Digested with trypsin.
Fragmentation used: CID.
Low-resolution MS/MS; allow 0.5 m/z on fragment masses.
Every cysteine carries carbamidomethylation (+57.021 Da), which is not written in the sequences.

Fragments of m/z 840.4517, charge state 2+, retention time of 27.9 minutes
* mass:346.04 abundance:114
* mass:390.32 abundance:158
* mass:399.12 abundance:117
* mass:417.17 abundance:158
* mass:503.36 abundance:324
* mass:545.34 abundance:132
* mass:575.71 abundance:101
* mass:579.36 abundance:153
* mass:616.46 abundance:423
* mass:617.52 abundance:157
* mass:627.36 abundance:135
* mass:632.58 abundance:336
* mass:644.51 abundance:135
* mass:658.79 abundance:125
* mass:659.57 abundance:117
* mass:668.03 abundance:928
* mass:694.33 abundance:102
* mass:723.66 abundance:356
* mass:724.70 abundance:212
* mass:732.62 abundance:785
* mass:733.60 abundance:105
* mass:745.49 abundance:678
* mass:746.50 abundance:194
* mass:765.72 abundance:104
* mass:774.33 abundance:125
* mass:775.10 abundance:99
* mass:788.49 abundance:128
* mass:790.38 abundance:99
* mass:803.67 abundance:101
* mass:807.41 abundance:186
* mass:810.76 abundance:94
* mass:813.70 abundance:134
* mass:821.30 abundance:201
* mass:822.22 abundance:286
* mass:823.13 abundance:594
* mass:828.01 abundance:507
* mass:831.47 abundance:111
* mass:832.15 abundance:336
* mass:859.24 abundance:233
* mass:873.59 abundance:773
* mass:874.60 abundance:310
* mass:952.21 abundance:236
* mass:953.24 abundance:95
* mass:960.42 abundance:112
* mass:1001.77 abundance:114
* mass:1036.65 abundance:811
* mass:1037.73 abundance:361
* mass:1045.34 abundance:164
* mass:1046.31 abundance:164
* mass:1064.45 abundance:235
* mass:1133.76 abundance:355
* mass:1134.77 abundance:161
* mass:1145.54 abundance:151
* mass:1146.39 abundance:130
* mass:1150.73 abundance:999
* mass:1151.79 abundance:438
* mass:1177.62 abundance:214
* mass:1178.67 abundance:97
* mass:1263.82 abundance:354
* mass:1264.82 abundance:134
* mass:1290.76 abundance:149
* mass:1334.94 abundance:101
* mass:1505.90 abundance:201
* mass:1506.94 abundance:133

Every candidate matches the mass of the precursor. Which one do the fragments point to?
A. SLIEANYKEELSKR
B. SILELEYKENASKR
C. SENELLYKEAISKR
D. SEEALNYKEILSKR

Answer: D

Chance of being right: 99%
Identified fragments: 1150.73 -> y9, 668.03 -> y11++, 1036.65 -> y8, 732.62 -> y12++, 873.59 -> y7, 745.49 -> y6, 1151.79 -> y9 13C, 616.46 -> y5, 1037.73 -> y8 13C, 1263.82 -> y10, 632.58 -> y10++, 503.36 -> y4, 874.60 -> y7 13C, 1064.45 -> b9, 1177.62 -> b10, 1505.90 -> b13, 746.50 -> y6 13C, 807.41 -> b7, 417.17 -> b4, 390.32 -> y3, 617.52 -> y5 13C, 1290.76 -> b11, 627.36 -> b6-NH3, 1264.82 -> y10 13C, 1506.94 -> b13 13C, 399.12 -> b4-H2O, 346.04 -> b3, 831.47 -> precursor-H2O++, 1334.94 -> y11, 790.38 -> b7-NH3, 1178.67 -> b10 13C